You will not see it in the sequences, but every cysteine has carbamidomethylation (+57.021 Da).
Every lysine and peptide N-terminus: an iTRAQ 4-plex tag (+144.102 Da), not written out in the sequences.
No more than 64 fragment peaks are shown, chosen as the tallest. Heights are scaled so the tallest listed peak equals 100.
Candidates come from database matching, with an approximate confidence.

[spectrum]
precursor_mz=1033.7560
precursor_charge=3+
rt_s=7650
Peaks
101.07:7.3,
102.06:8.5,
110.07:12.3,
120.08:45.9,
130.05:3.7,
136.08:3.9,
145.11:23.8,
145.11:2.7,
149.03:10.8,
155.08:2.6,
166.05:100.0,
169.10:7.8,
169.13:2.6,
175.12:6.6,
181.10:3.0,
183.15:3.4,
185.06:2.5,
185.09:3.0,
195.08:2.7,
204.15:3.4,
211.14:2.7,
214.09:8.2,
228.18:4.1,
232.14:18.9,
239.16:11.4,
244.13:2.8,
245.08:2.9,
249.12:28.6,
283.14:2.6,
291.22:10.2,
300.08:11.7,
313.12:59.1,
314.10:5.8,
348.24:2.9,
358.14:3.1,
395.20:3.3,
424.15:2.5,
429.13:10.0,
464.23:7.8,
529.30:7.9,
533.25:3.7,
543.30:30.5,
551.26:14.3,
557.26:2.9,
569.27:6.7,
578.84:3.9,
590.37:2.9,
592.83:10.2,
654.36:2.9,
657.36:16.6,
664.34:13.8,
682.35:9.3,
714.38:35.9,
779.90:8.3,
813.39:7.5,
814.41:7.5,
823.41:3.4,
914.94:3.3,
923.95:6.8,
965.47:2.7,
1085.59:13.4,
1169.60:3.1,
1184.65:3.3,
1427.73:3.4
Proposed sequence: SYSSLMKVENMSSNQDGNDS(ph)DEFM(ox)
ID confidence: toss-up, 55%
Not ruled out: SYSSLMKVENMS(ph)SNQDGNDSDEFM(ox), long shot, 30%; SYSSLMKVENMSS(ph)NQDGNDSDEFM(ox), long shot, 15%
Too few site-determining ions to place the modification firmly.
Protein: Coiled-coil domain-containing protein 25 (Ccdc25, Q78PG9) | Species: Mus musculus | Precursor neutral mass: 3098.246 Da
Fragment assignments, taking the likeliest candidate:
166.05: y1
313.12: y2
232.14: b1
395.20: b2
569.27: b4
682.35: b5
813.39: b6
1085.59: b7
543.30: b7 2+
1184.65: b8
592.83: b8 2+
657.36: b9 2+
1427.73: b10
714.38: b10 2+
779.90: b11 2+
823.41: b12 2+
923.95: b14 2+
249.12: y2-CH4SO
424.15: y3-H2O
464.23: b3-H2O
551.26: b4-H2O
664.34: b5-H2O
814.41: b12-H2O 2+
914.94: b14-H2O 2+
204.15: a1
654.36: a5
245.08: int. DE
358.14: int. NQD
101.07: imm(Q)
102.06: imm(E)
120.08: imm(F)
136.08: imm(Y)
145.11: intact tag

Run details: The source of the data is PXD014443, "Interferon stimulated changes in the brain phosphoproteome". Derived from Mus musculus. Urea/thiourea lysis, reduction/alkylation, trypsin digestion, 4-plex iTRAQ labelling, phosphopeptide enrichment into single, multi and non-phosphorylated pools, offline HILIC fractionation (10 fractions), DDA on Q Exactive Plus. Digestion: trypsin.